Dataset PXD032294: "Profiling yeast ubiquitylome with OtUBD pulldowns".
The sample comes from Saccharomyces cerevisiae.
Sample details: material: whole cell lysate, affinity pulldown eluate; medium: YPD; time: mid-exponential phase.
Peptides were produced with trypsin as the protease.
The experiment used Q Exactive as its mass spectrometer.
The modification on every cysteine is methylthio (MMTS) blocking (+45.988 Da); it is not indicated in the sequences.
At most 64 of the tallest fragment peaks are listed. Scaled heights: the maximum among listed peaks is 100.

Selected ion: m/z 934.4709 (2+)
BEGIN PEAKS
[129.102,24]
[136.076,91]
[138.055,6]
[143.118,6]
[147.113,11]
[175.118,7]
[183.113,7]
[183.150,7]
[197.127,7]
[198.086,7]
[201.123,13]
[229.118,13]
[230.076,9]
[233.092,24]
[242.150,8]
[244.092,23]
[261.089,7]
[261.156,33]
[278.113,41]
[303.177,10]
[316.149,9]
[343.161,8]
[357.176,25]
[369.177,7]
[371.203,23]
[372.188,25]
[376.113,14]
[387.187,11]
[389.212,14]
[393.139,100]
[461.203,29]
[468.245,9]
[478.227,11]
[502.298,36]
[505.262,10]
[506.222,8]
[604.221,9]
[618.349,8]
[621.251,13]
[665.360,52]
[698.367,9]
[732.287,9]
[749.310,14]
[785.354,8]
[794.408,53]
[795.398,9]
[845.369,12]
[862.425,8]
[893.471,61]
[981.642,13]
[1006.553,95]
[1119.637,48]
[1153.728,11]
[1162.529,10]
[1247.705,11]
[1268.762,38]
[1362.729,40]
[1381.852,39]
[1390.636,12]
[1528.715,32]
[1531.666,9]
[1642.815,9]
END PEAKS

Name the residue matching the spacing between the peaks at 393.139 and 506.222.
Peak-to-peak difference 113.083; matches leucine or isoleucine (L/I), residue mass 113.084.

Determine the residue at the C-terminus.
Lysine (K).

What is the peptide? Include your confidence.
YNDLDQIIVEYLQNK, very high

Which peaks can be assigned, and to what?
y(1)-H2O	129.102
immonium Y	136.076
y(1)	147.113
int. DL-CO	201.123
int. DL	229.118
int. ND	230.076
int. QI	242.150
int. DQ	244.092
b(2)-NH3	261.089
y(2)	261.156
b(2)	278.113
int. NDL	343.161
int. LDQ	357.176
y(3)-H2O	371.203
y(3)-NH3	372.188
b(3)-NH3	376.113
y(3)	389.212
b(3)	393.139
a(4)	478.227
y(4)	502.298
int. IVEY	505.262
b(4)	506.222
b(5)-NH3	604.221
b(5)	621.251
y(5)	665.360
b(6)-NH3	732.287
b(6)	749.310
y(6)	794.408
b(7)-NH3	845.369
y(7)	893.471
y(8)	1006.553
y(9)	1119.637
y(10)	1247.705
y(11)	1362.729